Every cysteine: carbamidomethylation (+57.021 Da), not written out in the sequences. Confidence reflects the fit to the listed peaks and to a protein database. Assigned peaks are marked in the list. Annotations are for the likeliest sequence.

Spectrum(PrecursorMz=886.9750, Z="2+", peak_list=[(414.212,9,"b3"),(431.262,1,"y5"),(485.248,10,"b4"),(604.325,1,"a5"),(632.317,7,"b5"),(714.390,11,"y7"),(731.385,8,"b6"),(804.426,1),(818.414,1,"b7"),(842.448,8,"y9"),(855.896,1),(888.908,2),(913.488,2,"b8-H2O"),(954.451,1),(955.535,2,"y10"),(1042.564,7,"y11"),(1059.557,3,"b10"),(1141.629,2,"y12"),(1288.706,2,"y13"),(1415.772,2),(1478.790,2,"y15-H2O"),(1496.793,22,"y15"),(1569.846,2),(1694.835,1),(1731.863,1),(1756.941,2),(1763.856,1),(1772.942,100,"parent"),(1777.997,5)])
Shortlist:
1. YIHAFVSLGAPWGGVAK	99%
Precursor error: -3.1 ppm | Intensity explained: 91% | Order taken from the database: Y1-I2, G9-A10, P11-W12, G13-K17

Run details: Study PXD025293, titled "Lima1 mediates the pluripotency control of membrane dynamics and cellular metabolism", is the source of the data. Sample origin: Mus musculus. Sample details: treatment: proximity-dependent biotinylation of Lima1 interactors; extract: anti-biotin antibody enrichment of biotinylated peptides. Proteins were subjected to digestion with trypsin. The mass spectrometer used for acquisition was timsTOF Pro. These are deconvoluted peaks, so an ion of higher charge, the precursor included, can appear at its 1+ m/z.